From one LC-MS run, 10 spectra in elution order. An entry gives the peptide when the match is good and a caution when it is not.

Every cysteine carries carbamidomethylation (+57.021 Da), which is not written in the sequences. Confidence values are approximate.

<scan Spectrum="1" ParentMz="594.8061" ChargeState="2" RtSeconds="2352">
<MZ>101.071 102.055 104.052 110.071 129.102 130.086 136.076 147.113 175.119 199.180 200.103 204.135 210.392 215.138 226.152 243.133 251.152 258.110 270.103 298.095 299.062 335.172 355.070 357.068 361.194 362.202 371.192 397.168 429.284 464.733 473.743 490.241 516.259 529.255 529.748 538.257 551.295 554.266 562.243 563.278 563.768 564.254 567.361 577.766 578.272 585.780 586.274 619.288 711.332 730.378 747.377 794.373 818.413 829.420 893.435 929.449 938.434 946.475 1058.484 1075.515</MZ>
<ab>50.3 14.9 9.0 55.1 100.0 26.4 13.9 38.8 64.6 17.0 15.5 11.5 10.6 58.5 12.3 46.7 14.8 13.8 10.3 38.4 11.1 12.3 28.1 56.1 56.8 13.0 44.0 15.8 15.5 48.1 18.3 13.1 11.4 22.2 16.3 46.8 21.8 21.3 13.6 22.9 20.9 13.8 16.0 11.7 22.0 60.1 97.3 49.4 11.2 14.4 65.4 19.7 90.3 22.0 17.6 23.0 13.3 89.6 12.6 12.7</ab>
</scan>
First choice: IEQAKEEWR (prob. 99%)
Precursor mass error: +3.5 ppm
Bonds covered: 8 of 8
Fragment ions: 101.071 (immonium Q), 102.055 (immonium E), 175.119 (y_1), 200.103 (internal QA), 215.138 (a_2), 243.133 (b_2), 258.110 (internal EQ), 361.194 (y_2), 371.192 (b_3), 464.733 (y_7-H2O 2+), 473.743 (y_7 2+), 490.241 (y_3), 529.255 (y_8-H2O 2+), 529.748 (y_8-NH3 2+), 538.257 (y_8 2+), 619.288 (y_4), 747.377 (y_5), 818.413 (y_6), 929.449 (y_7-NH3), 946.475 (y_7), 1058.484 (y_8-NH3), 1075.515 (y_8)

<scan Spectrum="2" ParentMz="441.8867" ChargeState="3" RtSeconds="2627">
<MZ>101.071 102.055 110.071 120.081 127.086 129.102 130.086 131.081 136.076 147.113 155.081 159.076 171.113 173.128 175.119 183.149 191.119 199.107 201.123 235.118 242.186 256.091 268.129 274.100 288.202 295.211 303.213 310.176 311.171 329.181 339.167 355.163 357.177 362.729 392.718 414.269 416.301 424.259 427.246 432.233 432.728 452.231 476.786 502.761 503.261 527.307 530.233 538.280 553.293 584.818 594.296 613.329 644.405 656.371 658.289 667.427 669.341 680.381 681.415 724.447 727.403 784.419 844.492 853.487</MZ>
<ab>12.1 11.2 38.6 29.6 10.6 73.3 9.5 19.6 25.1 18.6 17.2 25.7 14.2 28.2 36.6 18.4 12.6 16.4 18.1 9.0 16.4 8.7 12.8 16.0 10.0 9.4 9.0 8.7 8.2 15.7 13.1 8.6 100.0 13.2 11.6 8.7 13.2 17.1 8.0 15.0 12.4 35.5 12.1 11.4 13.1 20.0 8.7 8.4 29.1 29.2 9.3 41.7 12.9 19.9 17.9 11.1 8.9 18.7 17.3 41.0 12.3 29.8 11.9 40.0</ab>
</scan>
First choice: M(ox)TACAEEVLKR (prob. 90%)
Precursor mass error: +4.5 ppm
Bonds covered: 7 of 10
Fragment ions: 102.055 (immonium E), 175.119 (y_1), 303.213 (y_2), 416.301 (y_3), 502.761 (y_8 2+), 503.261 (y_8 2+ isotope), 538.280 (y_9 2+), 644.405 (y_5), 844.492 (y_7)

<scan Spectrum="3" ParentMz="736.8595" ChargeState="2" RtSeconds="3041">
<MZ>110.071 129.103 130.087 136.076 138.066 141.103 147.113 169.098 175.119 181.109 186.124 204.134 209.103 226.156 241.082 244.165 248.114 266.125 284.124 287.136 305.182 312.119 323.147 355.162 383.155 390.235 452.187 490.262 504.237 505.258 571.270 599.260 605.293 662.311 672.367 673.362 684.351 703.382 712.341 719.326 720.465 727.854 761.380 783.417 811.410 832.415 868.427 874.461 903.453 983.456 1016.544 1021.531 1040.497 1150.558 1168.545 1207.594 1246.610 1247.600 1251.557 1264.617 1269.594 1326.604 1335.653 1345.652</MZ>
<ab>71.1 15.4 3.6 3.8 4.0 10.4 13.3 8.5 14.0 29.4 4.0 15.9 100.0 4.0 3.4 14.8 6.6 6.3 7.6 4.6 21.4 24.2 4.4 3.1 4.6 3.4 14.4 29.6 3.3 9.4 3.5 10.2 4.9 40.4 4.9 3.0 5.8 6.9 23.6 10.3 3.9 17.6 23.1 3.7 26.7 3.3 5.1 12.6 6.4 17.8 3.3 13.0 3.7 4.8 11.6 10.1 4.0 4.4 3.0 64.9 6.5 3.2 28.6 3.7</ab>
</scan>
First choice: HAGGEFLVGDGQTGK (prob. 99%)
Precursor mass error: -0.8 ppm
Bonds covered: 13 of 14
Fragment ions: 110.071 (immonium H), 129.103 (y_1-H2O), 130.087 (y_1-NH3), 147.113 (y_1), 181.109 (a_2), 186.124 (y_2-H2O), 204.134 (y_2), 209.103 (b_2), 248.114 (b_3-H2O), 266.125 (b_3), 287.136 (internal GQT), 305.182 (y_3), 323.147 (b_4), 452.187 (b_5), 490.262 (y_5), 599.260 (b_6), 605.293 (y_6), 662.311 (y_7), 684.351 (a_7), 712.341 (b_7), 727.854 (prec-H2O 2+), 761.380 (y_8), 783.417 (a_8), 811.410 (b_8), 868.427 (b_9), 874.461 (y_9), 983.456 (b_10), 1021.531 (y_10), 1168.545 (b_12), 1207.594 (y_12), 1246.610 (y_13-H2O), 1247.600 (y_13-NH3), 1264.617 (y_13), 1269.594 (b_13), 1326.604 (b_14), 1335.653 (y_14)

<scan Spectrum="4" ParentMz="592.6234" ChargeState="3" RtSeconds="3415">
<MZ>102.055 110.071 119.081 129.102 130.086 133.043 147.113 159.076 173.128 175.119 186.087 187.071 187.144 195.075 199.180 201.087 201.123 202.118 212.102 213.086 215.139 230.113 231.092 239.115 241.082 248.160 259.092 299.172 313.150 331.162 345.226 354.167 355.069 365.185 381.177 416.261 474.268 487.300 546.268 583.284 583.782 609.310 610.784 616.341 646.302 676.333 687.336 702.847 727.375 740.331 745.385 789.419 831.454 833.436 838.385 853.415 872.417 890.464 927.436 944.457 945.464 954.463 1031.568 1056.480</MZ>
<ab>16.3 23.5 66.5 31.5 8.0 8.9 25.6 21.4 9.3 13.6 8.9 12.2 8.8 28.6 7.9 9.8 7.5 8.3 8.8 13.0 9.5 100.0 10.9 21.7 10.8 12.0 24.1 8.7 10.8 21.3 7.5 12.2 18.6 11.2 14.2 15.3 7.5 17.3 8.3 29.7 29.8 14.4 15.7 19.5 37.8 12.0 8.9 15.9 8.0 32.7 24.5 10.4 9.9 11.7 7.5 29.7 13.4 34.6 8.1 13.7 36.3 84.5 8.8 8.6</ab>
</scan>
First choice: EELLAEEEGEAKAETK (prob. 99%)
Precursor mass error: +0.6 ppm
Bonds covered: 8 of 15
Fragment ions: 102.055 (a_1), 129.102 (y_1-H2O), 130.086 (y_1-NH3), 147.113 (y_1), 241.082 (b_2-H2O), 248.160 (y_2), 259.092 (b_2), 354.167 (b_3-H2O), 546.268 (y_10 2+), 610.784 (y_11 2+), 646.302 (y_12 2+), 702.847 (y_13 2+), 833.436 (y_8)
Likely interfering peptide: TQTLMEVSM(ox)K/2 at m/z 592.29, with 230.113 (b_2), 331.162 (b_3), 381.177 (y_3), 740.331 (y_6), 853.415 (y_7), 954.463 (y_8)

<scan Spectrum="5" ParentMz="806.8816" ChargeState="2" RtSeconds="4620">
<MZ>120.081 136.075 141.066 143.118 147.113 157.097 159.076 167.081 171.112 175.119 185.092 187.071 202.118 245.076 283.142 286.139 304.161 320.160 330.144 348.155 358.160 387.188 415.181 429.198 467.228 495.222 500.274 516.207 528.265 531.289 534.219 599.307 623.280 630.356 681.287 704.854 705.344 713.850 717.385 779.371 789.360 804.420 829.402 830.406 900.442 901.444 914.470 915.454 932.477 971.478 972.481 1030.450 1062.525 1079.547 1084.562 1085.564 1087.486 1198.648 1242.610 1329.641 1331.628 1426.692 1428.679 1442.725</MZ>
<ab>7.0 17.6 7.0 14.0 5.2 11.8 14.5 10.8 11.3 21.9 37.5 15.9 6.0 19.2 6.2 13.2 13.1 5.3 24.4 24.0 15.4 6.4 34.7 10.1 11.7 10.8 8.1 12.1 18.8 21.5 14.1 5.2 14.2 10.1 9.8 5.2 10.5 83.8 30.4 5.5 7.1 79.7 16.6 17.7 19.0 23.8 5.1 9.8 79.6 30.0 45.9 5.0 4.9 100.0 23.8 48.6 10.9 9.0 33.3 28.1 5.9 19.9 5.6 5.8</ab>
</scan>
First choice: GEPSYFQSSVNIER (prob. 99%)
Precursor mass error: -2.6 ppm
Bonds covered: 11 of 13
Fragment ions: 120.081 (immonium F), 136.075 (immonium Y), 157.097 (internal PS-CO), 159.076 (a_2), 167.081 (internal PS-H2O), 175.119 (y_1), 185.092 (internal PS), 187.071 (b_2), 304.161 (y_2), 330.144 (internal PSY-H2O), 348.155 (internal PSY), 495.222 (internal PSYF), 516.207 (b_5-H2O), 531.289 (y_4), 534.219 (b_5), 623.280 (internal PSYFQ), 630.356 (y_5), 681.287 (b_6), 705.344 (y_12-NH3 2+), 713.850 (y_12 2+), 717.385 (y_6), 804.420 (y_7), 914.470 (y_8-H2O), 915.454 (y_8-NH3), 932.477 (y_8), 1062.525 (y_9-NH3), 1079.547 (y_9), 1242.610 (y_10), 1329.641 (y_11), 1426.692 (y_12)
Likely interfering peptide: AVDEIIAANPDQVEK/2 at m/z 806.41, with 147.113 (y_1), 171.112 (b_2), 286.139 (b_3), 415.181 (b_4), 528.265 (b_5), 829.402 (y_7), 900.442 (y_8), 971.478 (y_9), 1084.562 (y_10)

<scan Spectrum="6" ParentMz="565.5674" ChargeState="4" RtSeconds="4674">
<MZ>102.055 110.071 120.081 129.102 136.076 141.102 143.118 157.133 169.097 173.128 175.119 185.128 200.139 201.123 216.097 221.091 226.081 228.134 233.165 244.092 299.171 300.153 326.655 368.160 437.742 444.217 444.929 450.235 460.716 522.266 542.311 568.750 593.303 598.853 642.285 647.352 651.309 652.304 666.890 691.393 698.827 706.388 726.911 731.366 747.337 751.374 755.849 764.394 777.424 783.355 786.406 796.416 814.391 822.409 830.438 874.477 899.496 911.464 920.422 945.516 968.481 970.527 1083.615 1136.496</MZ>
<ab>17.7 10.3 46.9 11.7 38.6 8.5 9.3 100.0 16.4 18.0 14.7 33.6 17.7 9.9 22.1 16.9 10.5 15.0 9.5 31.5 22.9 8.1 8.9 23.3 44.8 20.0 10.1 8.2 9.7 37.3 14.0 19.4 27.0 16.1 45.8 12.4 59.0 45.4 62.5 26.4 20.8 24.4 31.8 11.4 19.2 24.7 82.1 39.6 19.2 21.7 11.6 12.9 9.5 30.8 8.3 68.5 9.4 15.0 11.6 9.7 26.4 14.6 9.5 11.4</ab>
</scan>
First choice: TVNELAEGLPISRPAVSQHLK (prob. 60%)
Fragment ions: 102.055 (immonium E), 110.071 (immonium H), 129.102 (y_1-H2O), 173.128 (a_2), 201.123 (b_2), 444.929 (y_12 3+), 666.890 (y_12 2+), 814.391 (b_8)
Likely interfering peptide: VHASQEVAPALAEAFR/3 at m/z 565.96, with 175.119 (y_1), 522.266 (y_4), 593.303 (y_5), 652.304 (b_6), 706.388 (y_6), 751.374 (b_7), 777.424 (y_7), 822.409 (b_8), 874.477 (y_8), 945.516 (y_9)

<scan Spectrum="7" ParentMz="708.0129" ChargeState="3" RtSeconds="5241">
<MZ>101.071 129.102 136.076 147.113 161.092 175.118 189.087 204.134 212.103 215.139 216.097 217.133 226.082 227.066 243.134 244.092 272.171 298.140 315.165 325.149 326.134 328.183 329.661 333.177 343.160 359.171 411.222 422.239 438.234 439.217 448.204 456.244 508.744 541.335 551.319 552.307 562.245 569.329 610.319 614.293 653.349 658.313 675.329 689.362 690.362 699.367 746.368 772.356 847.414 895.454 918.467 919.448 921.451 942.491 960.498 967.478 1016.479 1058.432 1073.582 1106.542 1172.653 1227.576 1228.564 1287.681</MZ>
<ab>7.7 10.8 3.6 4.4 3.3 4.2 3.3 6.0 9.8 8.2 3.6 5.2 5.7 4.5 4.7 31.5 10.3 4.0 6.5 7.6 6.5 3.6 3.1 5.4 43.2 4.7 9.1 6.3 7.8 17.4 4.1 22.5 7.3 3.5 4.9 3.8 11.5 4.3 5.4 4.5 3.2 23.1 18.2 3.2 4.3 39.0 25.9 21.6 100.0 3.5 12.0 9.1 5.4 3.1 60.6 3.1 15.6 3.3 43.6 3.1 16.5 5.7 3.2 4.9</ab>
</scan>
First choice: STPPINPSTPNPFNPEQER (prob. 90%)
Precursor mass error: +2.0 ppm
Bonds covered: 7 of 18
Fragment ions: 101.071 (immonium Q), 161.092 (a_2), 175.118 (y_1), 189.087 (b_2), 329.661 (y_5 2+), 508.744 (y_8 2+), 610.319 (b_6), 614.293 (y_10 2+), 658.313 (y_5), 689.362 (b_7-H2O), 772.356 (y_6), 895.454 (b_9), 967.478 (y_17 2+), 1016.479 (y_8), 1106.542 (b_11), 1227.576 (y_10)

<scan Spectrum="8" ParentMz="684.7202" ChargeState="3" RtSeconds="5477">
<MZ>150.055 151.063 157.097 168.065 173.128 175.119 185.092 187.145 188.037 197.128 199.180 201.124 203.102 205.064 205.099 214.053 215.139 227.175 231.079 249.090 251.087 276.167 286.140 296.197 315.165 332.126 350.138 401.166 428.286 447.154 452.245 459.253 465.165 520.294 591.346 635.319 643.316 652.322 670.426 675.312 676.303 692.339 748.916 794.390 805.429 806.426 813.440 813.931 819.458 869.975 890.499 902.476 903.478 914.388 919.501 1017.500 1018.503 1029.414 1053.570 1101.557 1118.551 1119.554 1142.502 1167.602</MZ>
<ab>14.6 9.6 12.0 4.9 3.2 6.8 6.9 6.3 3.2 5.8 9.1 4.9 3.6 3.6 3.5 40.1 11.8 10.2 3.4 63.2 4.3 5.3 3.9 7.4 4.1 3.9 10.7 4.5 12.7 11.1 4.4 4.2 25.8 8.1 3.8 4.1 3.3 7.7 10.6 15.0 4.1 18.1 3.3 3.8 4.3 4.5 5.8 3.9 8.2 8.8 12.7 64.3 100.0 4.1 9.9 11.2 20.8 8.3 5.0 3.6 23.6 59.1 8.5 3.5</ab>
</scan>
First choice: LTVIENGREEQLPLTLAR (prob. 90%)
Precursor mass error: +0.6 ppm
Bonds covered: 7 of 17
Fragment ions: 175.119 (y_1), 187.145 (a_2), 197.128 (b_2-H2O), 215.139 (b_2), 296.197 (b_3-H2O), 635.319 (b_11 2+), 670.426 (y_6), 748.916 (y_13 2+), 813.440 (y_14 2+), 869.975 (y_15 2+), 919.501 (y_16 2+)
Likely interfering peptide: TM(ox)TDPLGDMLTR/2 at m/z 683.82, with 249.090 (b_2), 276.167 (y_2), 350.138 (b_3), 465.165 (b_4), 520.294 (y_4), 692.339 (y_6), 902.476 (y_8), 1017.500 (y_9), 1118.551 (y_10)

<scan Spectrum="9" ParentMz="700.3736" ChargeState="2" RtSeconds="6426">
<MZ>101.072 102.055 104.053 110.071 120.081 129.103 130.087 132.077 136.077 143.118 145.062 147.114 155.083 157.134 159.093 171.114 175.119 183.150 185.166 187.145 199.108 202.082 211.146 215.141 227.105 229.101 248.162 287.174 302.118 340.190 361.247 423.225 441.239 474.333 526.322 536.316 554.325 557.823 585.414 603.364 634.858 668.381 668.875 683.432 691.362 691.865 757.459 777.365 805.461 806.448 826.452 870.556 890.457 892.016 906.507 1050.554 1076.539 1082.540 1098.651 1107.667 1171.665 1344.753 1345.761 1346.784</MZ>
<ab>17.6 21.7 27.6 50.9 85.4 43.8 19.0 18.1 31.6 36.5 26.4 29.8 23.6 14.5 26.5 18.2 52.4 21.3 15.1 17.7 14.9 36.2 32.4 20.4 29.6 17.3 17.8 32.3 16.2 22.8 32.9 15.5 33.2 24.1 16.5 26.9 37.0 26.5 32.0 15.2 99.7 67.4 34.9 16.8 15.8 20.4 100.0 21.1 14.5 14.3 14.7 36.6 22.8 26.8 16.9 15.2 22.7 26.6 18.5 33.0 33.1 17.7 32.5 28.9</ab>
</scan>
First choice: MPGPM(ox)LGDIIIAR (prob. 98%)
Precursor mass error: -2.6 ppm
Bonds covered: 7 of 12
Fragment ions: 104.053 (immonium M), 175.119 (y_1), 229.101 (b_2), 302.118 (internal GPM(ox)), 557.823 (y_10 2+), 585.414 (y_5), 634.858 (y_12 2+), 668.381 (prec-CH4SO 2+), 691.362 (prec-H2O 2+), 691.865 (prec-NH3 2+), 757.459 (y_7), 870.556 (y_8), 1107.667 (y_11-CH4SO), 1171.665 (y_11)

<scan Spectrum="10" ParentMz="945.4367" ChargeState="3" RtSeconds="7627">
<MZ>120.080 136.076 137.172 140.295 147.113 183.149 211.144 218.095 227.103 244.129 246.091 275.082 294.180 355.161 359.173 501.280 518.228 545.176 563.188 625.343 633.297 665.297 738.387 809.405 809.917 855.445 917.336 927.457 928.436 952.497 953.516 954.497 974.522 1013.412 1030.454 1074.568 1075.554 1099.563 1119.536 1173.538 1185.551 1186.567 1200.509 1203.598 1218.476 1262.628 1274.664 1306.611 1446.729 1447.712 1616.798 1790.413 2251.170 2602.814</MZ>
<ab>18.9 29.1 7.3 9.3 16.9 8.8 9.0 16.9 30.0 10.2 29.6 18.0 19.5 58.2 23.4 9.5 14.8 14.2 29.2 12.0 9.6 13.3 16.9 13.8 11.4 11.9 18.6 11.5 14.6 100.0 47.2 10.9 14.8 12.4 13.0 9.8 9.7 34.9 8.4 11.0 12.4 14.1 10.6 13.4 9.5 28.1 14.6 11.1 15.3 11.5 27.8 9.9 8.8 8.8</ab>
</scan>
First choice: CNSSNPEQLSTPEQYFPMVSMLFK (prob. 90%)
Precursor mass error: +4.3 ppm
Bonds covered: 11 of 23
Fragment ions: 120.080 (immonium F), 136.076 (immonium Y), 147.113 (y_1), 227.103 (internal PE), 275.082 (b_2), 294.180 (y_2), 355.161 (internal PEQ), 545.176 (b_5-H2O), 563.188 (b_5), 625.343 (y_5), 855.445 (y_7), 917.336 (b_8), 952.497 (y_8), 1099.563 (y_9), 1200.509 (b_11-H2O), 1262.628 (y_10), 1616.798 (y_13)

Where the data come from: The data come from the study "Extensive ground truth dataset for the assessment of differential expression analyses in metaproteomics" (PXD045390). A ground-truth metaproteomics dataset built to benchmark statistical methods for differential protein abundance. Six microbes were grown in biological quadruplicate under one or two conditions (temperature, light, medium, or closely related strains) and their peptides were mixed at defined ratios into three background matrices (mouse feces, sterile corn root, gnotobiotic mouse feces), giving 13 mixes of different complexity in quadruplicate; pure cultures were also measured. Enzyme: trypsin. MS2 spectra: HCD, acquired on Orbitrap Exploris 480.